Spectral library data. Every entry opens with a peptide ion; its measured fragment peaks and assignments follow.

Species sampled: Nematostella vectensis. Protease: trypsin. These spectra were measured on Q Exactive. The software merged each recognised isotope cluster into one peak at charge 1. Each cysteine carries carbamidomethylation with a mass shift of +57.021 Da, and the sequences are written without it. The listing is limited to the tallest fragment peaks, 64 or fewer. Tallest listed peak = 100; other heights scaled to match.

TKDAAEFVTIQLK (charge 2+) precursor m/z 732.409
101.071 5 imm(Q)
110.072 27
129.102 65 y1-H2O
130.086 15 y1-NH3
136.076 29
147.113 28 y1
171.113 4
175.119 6
187.144 10
197.129 8
209.092 7
215.139 24
223.155 4
226.118 9
230.150 11 b2
234.144 8
243.135 7
246.181 13
251.150 5
260.197 6 y2
272.171 12
300.155 4
343.162 4
345.175 7 b3
371.229 4 y3-NH3
388.256 4 y3
409.245 7
416.212 4 b4
437.288 6
465.281 10
478.265 29
486.289 4
501.340 4 y4
559.319 9
572.304 4
602.386 8 y5
674.348 12
681.885 4 y12++
785.433 5
821.410 13
848.516 8 y7
891.505 4
893.475 7
941.498 5
950.450 8
977.570 6 y8
978.561 4
998.532 38
1048.597 8 y9
1051.503 4
1054.567 12
1106.589 10
1108.532 9
1119.624 6 y10
1135.578 14
1135.588 53
1217.643 7 y11-NH3
1219.670 7
1223.550 15
1234.670 20 y11
1248.670 10
1427.767 5
1444.793 19
1462.805 100
Chance of being right: 99%

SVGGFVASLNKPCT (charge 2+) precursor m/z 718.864
101.071 18
104.053 22
120.081 65 imm(F)
129.102 23
136.076 98
147.076 17
147.113 20
159.113 78 a2
169.134 11
175.119 9
183.149 11
187.107 32 b2
197.128 11
201.124 17
203.102 8
204.134 25
211.144 8
214.156 27
216.099 9
226.119 25 b3-H2O
228.134 7
242.150 29
243.144 43
249.160 35
258.090 11
262.119 8 internal GGF
270.147 11
277.154 10
280.097 11 y2
283.141 10 b4-H2O
326.172 8
331.129 10
333.192 9
341.219 59
341.688 8
342.183 10
377.147 53 y3
385.191 18
402.210 14
418.268 8
420.224 20 a5
430.208 40 b5-H2O
448.220 20 b5
497.271 7
505.245 29 y4
584.315 8
614.349 17
619.291 21 y5
709.383 11
780.440 74
782.434 8
819.402 54 y7
864.457 9
866.525 9
873.423 35 y8-NH3
890.439 81 y8
893.516 41
989.500 34 y9
1031.538 8
1094.527 100
1194.578 21
1207.601 10
1250.621 10 y12
1304.639 36
Chance of being right: 99%

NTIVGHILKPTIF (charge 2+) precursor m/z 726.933
101.071 9
102.056 18
110.072 41 imm(H)
120.081 57 imm(F)
129.102 68
130.065 29
130.086 19
133.043 10
136.076 56
143.082 16
147.113 33
159.092 100
171.077 20
173.129 81
181.097 24
187.087 16
188.103 34 a2
195.089 16
198.087 31 b2-H2O
199.108 26
201.123 31
214.119 16
216.098 86 b2
229.117 9
246.124 28
251.150 16
260.195 19
274.119 35
279.170 24 y2
294.181 23
301.187 19 a3
302.113 16
308.170 31 internal GHI
311.172 44 b3-H2O
316.150 35
329.182 42 b3
389.144 24
407.239 27 internal IVGH
421.254 18 internal GHIL
477.271 55 y4
489.266 18
492.330 9 internal HILK
520.324 26
605.361 21 y5
618.326 18
622.336 25 b6
717.397 18 b7-H2O
718.440 30
735.424 31
803.427 18
804.422 26
848.497 35 b8
860.521 13
937.454 10
959.588 17
968.585 14
968.592 12 y8
983.439 9
1010.573 17
1020.497 22
1025.615 29 y9
1124.688 15 y10
1135.544 37
1316.773 10
Chance of being right: 99%